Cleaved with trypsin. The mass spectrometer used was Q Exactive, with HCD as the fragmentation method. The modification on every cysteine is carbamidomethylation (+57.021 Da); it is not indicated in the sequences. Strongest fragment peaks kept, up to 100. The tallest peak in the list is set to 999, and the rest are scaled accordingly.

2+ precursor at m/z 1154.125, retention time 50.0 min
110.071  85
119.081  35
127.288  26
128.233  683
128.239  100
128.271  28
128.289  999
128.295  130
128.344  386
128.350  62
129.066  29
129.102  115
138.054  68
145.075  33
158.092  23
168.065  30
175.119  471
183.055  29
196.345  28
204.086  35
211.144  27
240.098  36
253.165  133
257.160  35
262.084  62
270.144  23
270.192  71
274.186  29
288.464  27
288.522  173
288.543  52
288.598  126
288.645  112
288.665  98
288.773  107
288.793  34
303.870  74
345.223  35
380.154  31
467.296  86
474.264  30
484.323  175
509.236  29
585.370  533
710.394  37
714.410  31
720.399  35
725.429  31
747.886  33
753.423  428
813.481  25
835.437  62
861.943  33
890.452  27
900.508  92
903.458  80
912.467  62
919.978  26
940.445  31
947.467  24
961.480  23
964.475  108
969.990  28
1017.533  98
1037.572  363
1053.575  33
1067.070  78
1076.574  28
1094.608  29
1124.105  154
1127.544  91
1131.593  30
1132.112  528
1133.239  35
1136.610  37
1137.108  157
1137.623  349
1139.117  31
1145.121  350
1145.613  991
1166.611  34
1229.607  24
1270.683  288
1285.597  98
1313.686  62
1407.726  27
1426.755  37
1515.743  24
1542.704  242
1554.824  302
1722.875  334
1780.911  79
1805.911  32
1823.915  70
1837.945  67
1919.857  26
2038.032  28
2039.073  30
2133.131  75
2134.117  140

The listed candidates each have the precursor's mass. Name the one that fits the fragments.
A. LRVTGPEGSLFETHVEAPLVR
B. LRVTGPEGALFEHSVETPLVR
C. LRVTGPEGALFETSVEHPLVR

Candidate B. Ion matches (b and y): 15 for A, 28 for B and 20 for C.

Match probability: 99%
Ion assignments:
110.071 → immonium H
129.066 → GA internal
158.092 → y1-17
175.119 → y1
211.144 → PL internal
253.165 → b2-17
257.160 → y2-17
270.192 → b2
274.186 → y2
467.296 → y4-17
484.323 → y4
585.370 → y5
714.410 → y6
725.429 → a7
747.886 → b14(2+)
753.423 → b7
813.481 → y7
861.943 → b16(2+)
900.508 → y8
903.458 → b17-18(2+)
912.467 → b17(2+)
961.480 → y18-17(2+)
969.990 → y18(2+)
1017.533 → b19(2+)
1037.572 → y9
1067.070 → b20(2+)
1145.121 → parent-18(2+)
1145.613 → parent-17(2+)
1166.611 → y10
1270.683 → b12
1313.686 → y11
1407.726 → b13
1426.755 → y12
1554.824 → y14
1722.875 → b16
1780.911 → y16
1805.911 → b17-18
1823.915 → b17
1837.945 → y17
2038.032 → y19
2133.131 → b20
2134.117 → b20 M+1